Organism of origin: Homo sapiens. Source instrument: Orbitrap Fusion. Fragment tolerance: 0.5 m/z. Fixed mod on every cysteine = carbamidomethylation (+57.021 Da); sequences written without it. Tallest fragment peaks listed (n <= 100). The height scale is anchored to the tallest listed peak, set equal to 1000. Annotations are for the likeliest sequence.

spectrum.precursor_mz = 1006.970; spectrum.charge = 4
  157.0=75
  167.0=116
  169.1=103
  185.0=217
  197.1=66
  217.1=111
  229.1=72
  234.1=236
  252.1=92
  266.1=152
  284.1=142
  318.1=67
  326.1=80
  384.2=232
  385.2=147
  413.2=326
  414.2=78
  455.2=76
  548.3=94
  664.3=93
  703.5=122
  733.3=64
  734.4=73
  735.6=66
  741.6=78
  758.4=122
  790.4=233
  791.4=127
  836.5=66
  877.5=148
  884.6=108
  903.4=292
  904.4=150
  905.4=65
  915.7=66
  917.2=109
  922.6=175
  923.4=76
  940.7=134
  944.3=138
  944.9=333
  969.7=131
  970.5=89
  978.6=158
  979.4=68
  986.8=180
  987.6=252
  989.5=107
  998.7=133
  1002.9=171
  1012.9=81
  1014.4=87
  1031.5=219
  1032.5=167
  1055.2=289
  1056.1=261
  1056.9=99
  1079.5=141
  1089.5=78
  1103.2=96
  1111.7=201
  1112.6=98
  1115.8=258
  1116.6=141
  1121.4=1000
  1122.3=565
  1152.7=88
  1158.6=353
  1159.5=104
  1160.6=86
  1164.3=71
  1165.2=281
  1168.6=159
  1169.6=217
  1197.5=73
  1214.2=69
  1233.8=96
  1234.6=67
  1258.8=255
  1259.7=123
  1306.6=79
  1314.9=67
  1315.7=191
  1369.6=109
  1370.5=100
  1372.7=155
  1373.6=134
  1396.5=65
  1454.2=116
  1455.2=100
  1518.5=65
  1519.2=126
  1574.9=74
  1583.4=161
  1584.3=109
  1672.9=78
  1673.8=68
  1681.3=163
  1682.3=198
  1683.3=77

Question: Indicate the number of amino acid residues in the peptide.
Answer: Length: 35 residues.

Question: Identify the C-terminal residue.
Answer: Residue: arginine (R).

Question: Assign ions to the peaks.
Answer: 185.0 -> y1+, 384.2 -> y3+, 790.4 -> y7+, 903.4 -> y8+, 1031.5 -> y9+, 1168.6 -> y10+, 1369.6 -> y12+, 922.6 -> y17++, 986.8 -> y18++, 1055.2 -> y19++, 1111.7 -> y20++, 741.6 -> y20+++, 1233.8 -> y22++, 1372.7 -> y24++, 1454.2 -> y25++, 1012.9 -> y26+++, 1583.4 -> y27++, 1121.4 -> y29+++, 1164.3 -> y30+++, 1197.5 -> y31+++, 1258.8 -> y33+++, 252.1 -> b2+, 664.3 -> b6+, 989.5 -> b9+, 1396.5 -> b12+, 234.1 -> b2-H2O+, 733.3 -> a7+, 1681.3 -> y29++ or b30-H2O++, 791.4 -> y7+ M+1, 904.4 -> y8+ M+1, 1032.5 -> y9+ M+1, 1370.5 -> y12+ M+1

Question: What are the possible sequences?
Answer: DK[Label:13C(6)15N(2)]PSVEPVEEYDYEDLK[Label:13C(6)15N(2)]ESSNSVSNHQLSGFDQAR[Label:13C(6)15N(4)]
Estimated probability: 99%

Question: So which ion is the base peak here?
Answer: The peak at m/z 1121.4 comes from y29+++, that is, the last 29 residues (PVEEYDYEDLKESSNSVSNHQLSGFDQAR), charge 3+.

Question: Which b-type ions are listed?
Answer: b2, b6, b9 and b12.

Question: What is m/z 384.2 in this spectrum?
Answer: For m/z 384.2, the assignment is y3+: the last 3 residues (QAR), charge 1+.